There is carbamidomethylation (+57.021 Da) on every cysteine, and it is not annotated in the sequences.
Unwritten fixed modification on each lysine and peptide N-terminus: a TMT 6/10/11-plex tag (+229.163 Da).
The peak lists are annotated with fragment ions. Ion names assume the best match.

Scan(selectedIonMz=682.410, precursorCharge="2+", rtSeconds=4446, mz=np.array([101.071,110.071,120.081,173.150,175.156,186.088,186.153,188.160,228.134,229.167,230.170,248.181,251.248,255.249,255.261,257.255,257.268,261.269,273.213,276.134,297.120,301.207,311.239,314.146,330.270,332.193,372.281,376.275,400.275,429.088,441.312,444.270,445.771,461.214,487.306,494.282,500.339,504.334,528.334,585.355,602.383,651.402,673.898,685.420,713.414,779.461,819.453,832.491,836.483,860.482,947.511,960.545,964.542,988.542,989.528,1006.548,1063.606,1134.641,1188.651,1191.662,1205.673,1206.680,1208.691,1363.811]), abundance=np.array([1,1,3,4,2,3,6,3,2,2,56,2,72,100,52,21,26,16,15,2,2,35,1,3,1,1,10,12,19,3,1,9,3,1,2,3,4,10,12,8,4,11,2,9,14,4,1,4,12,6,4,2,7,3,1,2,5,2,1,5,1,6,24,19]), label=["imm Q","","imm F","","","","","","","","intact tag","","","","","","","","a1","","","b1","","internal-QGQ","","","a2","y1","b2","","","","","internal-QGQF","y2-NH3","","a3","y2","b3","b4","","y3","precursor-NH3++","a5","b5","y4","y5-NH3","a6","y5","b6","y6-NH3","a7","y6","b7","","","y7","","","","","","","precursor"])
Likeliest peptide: AVQGQFQK
Match confidence: 0.99
Other contenders: none close
Mods: only the fixed ones
Elemental formula: C56[13C]8H104N14[15N]2O16
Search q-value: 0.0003
Organism: Cyprinodon variegatus
Residues whose order the peaks leave open: none

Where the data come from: The origin of the sample is Cyprinodon variegatus. Recorded for this sample: run type: fraction series; material: liver; sex: male; TMT mix: 5 ethinyl estradiol 100 ng/L pools and 5 solvent control (DMSO) pools; time: 7 days exposure. The protease used was trypsin. MS used: LTQ Orbitrap Elite.